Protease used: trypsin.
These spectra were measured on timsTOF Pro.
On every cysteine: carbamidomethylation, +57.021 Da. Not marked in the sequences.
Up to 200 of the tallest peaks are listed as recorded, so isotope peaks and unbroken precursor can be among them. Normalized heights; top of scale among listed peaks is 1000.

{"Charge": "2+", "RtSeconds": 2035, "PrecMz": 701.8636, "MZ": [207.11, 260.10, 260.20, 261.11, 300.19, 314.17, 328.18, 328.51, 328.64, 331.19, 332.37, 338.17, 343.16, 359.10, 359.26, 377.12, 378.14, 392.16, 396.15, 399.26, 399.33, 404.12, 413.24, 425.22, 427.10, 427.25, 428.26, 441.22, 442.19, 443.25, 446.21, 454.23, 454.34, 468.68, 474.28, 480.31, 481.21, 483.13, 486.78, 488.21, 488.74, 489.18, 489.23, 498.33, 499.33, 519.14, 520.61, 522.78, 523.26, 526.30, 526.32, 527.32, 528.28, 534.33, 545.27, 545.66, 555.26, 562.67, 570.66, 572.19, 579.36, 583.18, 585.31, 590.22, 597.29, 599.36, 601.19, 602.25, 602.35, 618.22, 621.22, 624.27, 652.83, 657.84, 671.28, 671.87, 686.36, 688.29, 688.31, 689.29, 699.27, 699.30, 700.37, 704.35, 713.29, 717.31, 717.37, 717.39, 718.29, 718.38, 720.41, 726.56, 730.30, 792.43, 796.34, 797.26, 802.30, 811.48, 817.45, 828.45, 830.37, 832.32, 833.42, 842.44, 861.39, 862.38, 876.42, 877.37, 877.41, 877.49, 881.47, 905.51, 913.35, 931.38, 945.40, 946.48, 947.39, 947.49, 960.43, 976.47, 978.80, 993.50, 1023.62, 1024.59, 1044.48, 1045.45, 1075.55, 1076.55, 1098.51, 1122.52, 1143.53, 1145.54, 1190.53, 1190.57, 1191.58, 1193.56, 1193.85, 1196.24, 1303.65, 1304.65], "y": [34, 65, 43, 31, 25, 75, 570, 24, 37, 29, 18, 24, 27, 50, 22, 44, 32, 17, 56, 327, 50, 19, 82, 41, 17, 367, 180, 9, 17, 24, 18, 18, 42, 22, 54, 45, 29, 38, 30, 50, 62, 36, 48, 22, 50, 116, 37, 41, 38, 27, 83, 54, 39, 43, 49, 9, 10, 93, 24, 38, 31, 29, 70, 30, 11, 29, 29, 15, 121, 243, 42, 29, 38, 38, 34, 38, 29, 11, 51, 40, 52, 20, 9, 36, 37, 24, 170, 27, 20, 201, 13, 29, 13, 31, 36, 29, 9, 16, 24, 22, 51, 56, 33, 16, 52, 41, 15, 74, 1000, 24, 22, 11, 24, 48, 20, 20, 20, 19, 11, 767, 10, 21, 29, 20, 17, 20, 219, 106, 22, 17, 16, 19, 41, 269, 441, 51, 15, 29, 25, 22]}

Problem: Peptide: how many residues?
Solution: 12 residues in total.

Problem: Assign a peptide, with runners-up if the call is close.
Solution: VLDVVCDQDVIK, probability 0.99

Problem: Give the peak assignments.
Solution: 260.20 (y_2) | 300.19 (a_3) | 314.17 (int(DVV)) | 328.18 (b_3) | 343.16 (int(QDV)) | 359.26 (y_3) | 399.26 (a_4) | 404.12 (int(CDQ)) | 427.25 (b_4) | 428.26 (b_4 M+1) | 474.28 (y_4) | 488.74 (y_8^2) | 498.33 (a_5) | 526.32 (b_5) | 585.31 (y_5-17) | 602.35 (y_5) | 686.36 (b_6) | 717.37 (y_6) | 877.41 (y_7) | 976.47 (y_8) | 1044.48 (b_9) | 1075.55 (y_9) | 1076.55 (y_9 M+1) | 1143.53 (b_10) | 1190.57 (y_10) | 1303.65 (y_11) | 1304.65 (y_11 M+1)